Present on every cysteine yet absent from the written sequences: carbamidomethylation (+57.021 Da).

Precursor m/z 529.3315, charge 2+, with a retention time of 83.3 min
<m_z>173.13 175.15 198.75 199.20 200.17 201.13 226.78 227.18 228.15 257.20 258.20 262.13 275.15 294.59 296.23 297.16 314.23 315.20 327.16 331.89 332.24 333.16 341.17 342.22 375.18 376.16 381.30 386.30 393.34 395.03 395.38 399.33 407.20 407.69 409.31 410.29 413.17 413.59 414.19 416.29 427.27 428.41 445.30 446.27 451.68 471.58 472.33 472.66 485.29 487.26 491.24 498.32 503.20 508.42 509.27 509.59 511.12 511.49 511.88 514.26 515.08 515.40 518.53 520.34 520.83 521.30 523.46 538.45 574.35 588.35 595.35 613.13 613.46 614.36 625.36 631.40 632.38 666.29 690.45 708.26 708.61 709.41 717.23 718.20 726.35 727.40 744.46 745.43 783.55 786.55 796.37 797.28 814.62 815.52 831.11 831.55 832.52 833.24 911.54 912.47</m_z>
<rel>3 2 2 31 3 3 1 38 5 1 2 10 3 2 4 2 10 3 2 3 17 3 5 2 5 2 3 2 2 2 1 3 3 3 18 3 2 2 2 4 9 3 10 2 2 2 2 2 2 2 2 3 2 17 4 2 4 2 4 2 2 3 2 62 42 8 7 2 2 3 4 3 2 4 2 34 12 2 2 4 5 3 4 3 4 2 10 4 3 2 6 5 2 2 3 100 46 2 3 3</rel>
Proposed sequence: LLSIVSLGQK, confident
Mods: none | Formula: C48H88N12O14 | Calculated mass: 1056.6543 Da | Bonds covered: 7 of 9 | Protein: Eukaryotic translation initiation factor 3 subunit M (AB1Y20_004455, A0AB34IWK1) | Location: 313-322 | Organism: Prymnesium parvum | Observed mass: 1056.648 Da
Fragment ions: {"831.55": "y8", "520.34": "parent-H2O²⁺", "832.52": "y8 M+1", "227.18": "b2", "631.40": "y6", "199.20": "a2", "409.31": "b4-H2O", "332.24": "y3", "508.42": "b5-H2O", "632.38": "y6 M+1", "445.30": "y4", "314.23": "b3", "744.46": "y7", "427.27": "b4", "296.23": "b3-H2O", "745.43": "y7 M+1", "509.27": "b5-H2O M+1", "595.35": "b6-H2O", "614.36": "y6-NH3", "275.15": "y2", "911.54": "b9", "428.41": "b4 M+1", "399.33": "a4", "783.55": "b8", "446.27": "y4 M+1"}

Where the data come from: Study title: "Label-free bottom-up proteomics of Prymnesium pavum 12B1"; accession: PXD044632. Sample source (organism): Prymnesium parvum. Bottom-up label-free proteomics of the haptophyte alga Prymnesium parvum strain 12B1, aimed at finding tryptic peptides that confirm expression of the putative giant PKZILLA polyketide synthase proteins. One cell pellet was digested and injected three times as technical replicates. Sample conditions: strain: 12B1; material: lyophilized cell pellet; extract: tryptic peptides (urea/SDS lysate). Proteolysis: trypsin. The instrument was Orbitrap Fusion, and the fragmentation method was CID. Fragment tolerance: 0.5 m/z.